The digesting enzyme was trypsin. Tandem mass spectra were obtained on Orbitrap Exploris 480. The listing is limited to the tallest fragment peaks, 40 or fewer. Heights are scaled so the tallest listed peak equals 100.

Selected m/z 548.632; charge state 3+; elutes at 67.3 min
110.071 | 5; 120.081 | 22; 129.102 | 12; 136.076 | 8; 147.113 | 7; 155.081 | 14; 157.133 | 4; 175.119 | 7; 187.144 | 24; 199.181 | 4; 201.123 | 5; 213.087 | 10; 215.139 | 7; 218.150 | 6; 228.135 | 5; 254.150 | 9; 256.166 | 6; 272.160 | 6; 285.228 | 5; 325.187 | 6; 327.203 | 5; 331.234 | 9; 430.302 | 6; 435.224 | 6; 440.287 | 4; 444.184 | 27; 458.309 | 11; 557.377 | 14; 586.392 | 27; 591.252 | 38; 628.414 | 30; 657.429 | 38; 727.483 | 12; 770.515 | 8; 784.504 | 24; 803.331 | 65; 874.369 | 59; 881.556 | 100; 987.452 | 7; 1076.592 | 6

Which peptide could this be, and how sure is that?
1. RGDDFPDALAGVVLAK (firm)

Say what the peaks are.
147.113 -> y1, 218.150 -> y2, 331.234 -> y3, 430.302 -> y4, 586.392 -> y6, 657.429 -> y7, 770.515 -> y8, 444.184 -> b4, 591.252 -> b5, 803.331 -> b7, 874.369 -> b8, 987.452 -> b9, 129.102 -> y1-H2O, 201.123 -> y2-NH3, 213.087 -> PD internal, 228.135 -> AGV internal, 256.166 -> ALA internal, 327.203 -> AGVV internal, 120.081 -> F immonium

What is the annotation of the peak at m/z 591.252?
m/z 591.252 corresponds to b5, i.e. the first 5 residues (RGDDF), charge 1+.

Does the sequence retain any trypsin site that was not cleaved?
Number missed: 1, directly after R1.

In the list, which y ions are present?
y1, y2, y3, y4, y6, y7 and y8.